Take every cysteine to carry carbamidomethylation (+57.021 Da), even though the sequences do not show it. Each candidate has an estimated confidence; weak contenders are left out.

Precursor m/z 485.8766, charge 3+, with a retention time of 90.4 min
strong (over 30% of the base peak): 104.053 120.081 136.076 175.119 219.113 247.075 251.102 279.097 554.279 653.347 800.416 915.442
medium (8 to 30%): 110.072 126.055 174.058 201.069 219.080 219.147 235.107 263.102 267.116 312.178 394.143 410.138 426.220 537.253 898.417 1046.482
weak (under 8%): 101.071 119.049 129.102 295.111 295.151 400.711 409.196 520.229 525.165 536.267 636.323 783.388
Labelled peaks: 101.071: Q immonium | 104.053: M immonium | 110.072: H immonium | 120.081: F immonium | 136.076: Y immonium | 175.119: y1 | 219.080: a2 | 235.107: int DF-CO | 247.075: b2 | 251.102: int DY-CO | 263.102: int DF | 267.116: int YM-CO | 279.097: int DY | 295.111: int YM | 295.151: y2-NH3 | 312.178: y2 | 394.143: int MDF | 400.711: y6^2 | 409.196: y3-NH3 | 410.138: b3 | 426.220: y3 | 525.165: int DYMD | 536.267: y4-H2O | 537.253: y4-NH3 | 554.279: y4 | 636.323: y5-NH3 | 653.347: y5 | 783.388: y6-NH3 | 800.416: y6 | 898.417: y7-NH3 | 915.442: y7 | 1046.482: y8
Proposed peptide: MDYMDFVQNHR
Confidence: 0.99
Elemental formula: C62H90N18O19S2
Calculated monoisotopic mass: 1454.6071 Da
Precursor error: +0.6 ppm
Matched intensity: 88%
Cleavages seen: 9 of 10
Stretches of unproven order: M1-D2

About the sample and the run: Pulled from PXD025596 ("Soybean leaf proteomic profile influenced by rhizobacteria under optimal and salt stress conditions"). Sample source (organism): Glycine max. Recorded for this sample: material: leaf; setting: growth chamber, vermiculite; time: 28 days after planting. Protein cleavage by trypsin. MS instrument: Q Exactive HF.